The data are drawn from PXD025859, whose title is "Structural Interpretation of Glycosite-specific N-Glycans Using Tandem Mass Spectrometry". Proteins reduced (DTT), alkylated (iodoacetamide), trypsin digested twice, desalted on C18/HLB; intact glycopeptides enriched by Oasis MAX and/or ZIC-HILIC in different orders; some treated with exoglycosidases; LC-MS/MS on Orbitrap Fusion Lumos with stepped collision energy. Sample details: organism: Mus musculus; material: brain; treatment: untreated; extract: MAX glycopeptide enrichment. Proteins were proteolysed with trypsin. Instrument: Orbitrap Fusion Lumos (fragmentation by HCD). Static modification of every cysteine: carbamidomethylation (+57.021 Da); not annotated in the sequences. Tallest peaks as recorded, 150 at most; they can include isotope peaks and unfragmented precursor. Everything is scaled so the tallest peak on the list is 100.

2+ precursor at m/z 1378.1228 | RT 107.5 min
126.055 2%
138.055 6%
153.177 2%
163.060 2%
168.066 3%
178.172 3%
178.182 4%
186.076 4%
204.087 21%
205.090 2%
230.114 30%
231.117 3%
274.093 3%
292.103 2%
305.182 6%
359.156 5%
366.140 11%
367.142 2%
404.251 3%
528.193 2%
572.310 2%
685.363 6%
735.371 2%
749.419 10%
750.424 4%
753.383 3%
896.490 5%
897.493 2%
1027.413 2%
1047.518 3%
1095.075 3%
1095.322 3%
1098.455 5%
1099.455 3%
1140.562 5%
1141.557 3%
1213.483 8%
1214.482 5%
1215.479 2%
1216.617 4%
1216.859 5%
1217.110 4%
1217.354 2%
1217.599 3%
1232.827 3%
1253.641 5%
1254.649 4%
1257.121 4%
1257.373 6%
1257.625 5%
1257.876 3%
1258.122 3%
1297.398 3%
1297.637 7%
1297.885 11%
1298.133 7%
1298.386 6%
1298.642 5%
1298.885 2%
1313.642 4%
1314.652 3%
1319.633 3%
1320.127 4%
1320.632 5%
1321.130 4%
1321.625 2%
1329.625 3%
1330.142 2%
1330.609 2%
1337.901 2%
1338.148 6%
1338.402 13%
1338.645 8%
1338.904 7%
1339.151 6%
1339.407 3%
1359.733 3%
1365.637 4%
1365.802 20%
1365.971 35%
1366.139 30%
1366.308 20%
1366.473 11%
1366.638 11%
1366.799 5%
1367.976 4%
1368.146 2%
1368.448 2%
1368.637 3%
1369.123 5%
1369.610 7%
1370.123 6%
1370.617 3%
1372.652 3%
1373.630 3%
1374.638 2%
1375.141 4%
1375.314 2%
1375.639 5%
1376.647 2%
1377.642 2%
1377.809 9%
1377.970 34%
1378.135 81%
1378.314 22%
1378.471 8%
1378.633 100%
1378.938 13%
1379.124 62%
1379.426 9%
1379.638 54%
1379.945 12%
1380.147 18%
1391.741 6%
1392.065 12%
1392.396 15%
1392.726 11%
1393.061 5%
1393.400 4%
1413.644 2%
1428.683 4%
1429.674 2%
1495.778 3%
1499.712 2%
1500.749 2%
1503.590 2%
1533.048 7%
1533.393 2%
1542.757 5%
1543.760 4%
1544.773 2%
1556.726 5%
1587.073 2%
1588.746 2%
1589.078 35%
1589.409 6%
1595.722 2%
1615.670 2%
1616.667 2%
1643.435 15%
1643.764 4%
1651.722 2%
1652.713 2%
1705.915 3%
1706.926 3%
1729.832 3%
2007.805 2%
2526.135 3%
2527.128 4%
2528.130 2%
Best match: TQQFFDEMADPDLLEESSSLLEPN
Confidence in the match: 65%
Could also be: something else - 35%
Neutral mass: 2754.231 Da
Identified fragments: {"359.156": "y_3", "1542.757": "y_14", "230.114": "b_2", "1027.413": "b_8", "1098.455": "b_9", "1213.483": "b_10", "1651.722": "b_14", "2526.135": "b_22", "1313.642": "y_12-NH3", "1428.683": "y_13-NH3", "1369.123": "prec-H2O^2", "231.117": "b_2 iso1", "1099.455": "b_9 iso1", "1214.482": "b_10 iso1", "1215.479": "b_10 iso2", "1314.652": "y_12-NH3 iso1", "1543.760": "y_14 iso1", "1544.773": "y_14 iso2", "1652.713": "b_14 iso1", "2527.128": "b_22 iso1", "2528.130": "b_22 iso2"}